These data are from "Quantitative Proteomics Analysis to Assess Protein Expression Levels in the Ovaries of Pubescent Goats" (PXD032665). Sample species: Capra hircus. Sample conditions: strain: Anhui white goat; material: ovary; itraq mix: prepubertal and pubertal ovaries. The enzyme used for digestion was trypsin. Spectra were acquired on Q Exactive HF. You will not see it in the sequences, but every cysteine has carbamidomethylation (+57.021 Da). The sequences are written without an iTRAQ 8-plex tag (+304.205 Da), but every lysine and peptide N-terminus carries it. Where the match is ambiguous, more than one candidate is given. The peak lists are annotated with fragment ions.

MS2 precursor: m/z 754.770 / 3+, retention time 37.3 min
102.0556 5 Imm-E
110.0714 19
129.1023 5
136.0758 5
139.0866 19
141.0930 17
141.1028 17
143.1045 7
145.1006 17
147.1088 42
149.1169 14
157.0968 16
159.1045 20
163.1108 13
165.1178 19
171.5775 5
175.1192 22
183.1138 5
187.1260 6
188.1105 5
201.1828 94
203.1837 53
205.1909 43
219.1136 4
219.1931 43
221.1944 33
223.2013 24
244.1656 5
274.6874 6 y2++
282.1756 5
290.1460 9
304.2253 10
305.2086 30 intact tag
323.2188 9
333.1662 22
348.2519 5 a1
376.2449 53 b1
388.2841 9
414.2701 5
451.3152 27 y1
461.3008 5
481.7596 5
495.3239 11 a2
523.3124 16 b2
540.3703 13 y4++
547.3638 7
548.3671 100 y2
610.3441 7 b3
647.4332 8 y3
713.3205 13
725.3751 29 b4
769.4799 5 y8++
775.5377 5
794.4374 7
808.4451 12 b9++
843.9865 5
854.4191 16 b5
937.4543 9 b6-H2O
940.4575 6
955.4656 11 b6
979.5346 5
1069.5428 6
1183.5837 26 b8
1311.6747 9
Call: AFSDETLDKVPK
Probability correct: 0.99
Modified residues: only the fixed ones; Formula: C81[13C]21H168N23[15N]3O30; Theoretical neutral mass: 2261.3035 Da; Bond coverage: 10 of 11; Measured neutral mass: 2261.288 Da; Termini: one end was not made by the enzyme; Residues the ladder does not order: L7-D8